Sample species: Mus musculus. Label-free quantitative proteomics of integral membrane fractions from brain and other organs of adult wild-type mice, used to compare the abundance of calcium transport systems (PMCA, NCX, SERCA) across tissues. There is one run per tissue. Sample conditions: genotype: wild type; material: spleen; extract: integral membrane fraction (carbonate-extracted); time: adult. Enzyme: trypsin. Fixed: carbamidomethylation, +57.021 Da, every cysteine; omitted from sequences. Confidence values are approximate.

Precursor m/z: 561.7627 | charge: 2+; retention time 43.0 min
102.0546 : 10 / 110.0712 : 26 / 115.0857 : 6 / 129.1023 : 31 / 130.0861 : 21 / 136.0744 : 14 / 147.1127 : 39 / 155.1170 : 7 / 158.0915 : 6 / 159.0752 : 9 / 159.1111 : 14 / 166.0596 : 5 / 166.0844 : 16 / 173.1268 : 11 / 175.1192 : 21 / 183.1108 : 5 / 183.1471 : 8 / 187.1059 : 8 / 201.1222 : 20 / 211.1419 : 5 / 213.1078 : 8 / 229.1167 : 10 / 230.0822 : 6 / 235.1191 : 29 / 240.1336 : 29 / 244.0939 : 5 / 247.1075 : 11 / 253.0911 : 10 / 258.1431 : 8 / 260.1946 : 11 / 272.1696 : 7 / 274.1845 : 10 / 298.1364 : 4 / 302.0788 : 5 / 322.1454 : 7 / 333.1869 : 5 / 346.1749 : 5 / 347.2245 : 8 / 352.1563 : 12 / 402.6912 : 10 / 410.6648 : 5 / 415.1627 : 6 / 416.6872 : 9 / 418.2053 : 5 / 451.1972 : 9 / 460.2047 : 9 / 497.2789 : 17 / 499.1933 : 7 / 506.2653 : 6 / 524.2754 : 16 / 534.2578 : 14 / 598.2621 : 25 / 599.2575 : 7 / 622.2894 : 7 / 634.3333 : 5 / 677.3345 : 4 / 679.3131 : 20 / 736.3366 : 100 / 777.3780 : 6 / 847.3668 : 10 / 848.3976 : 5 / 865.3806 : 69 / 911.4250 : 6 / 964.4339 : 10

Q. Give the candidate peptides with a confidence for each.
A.
1. ASVEGGGFNER | 99%

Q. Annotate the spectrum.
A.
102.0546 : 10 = imm(E) / 110.0712 : 26 = ? / 115.0857 : 6 = ? / 129.1023 : 31 = ? / 130.0861 : 21 = ? / 136.0744 : 14 = ? / 147.1127 : 39 = ? / 155.1170 : 7 = ? / 158.0915 : 6 = y1-NH3 / 159.0752 : 9 = b2 / 159.1111 : 14 = ? / 166.0596 : 5 = ? / 166.0844 : 16 = ? / 173.1268 : 11 = ? / 175.1192 : 21 = y1 / 183.1108 : 5 = ? / 183.1471 : 8 = ? / 187.1059 : 8 = ? / 201.1222 : 20 = ? / 211.1419 : 5 = ? / 213.1078 : 8 = ? / 229.1167 : 10 = ? / 230.0822 : 6 = ? / 235.1191 : 29 = ? / 240.1336 : 29 = b3-H2O / 244.0939 : 5 = int. EGG / 247.1075 : 11 = ? / 253.0911 : 10 = ? / 258.1431 : 8 = b3 / 260.1946 : 11 = ? / 272.1696 : 7 = ? / 274.1845 : 10 = ? / 298.1364 : 4 = ? / 302.0788 : 5 = ? / 322.1454 : 7 = ? / 333.1869 : 5 = ? / 346.1749 : 5 = ? / 347.2245 : 8 = ? / 352.1563 : 12 = ? / 402.6912 : 10 = ? / 410.6648 : 5 = ? / 415.1627 : 6 = ? / 416.6872 : 9 = ? / 418.2053 : 5 = y3 / 451.1972 : 9 = ? / 460.2047 : 9 = ? / 497.2789 : 17 = ? / 499.1933 : 7 = ? / 506.2653 : 6 = ? / 524.2754 : 16 = ? / 534.2578 : 14 = ? / 598.2621 : 25 = ? / 599.2575 : 7 = ? / 622.2894 : 7 = y5 / 634.3333 : 5 = ? / 677.3345 : 4 = ? / 679.3131 : 20 = y6 / 736.3366 : 100 = y7 / 777.3780 : 6 = ? / 847.3668 : 10 = y8-H2O / 848.3976 : 5 = ? / 865.3806 : 69 = y8 / 911.4250 : 6 = ? / 964.4339 : 10 = y9

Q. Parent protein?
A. Phospholipid-transporting ATPase ABCA3 (Abca3, Q8R420), residues 1012 to 1022.

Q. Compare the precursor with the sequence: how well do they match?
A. Using the theoretical m/z of 561.7624, one obtains an error of +0.6 ppm.

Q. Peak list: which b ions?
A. b2 and b3.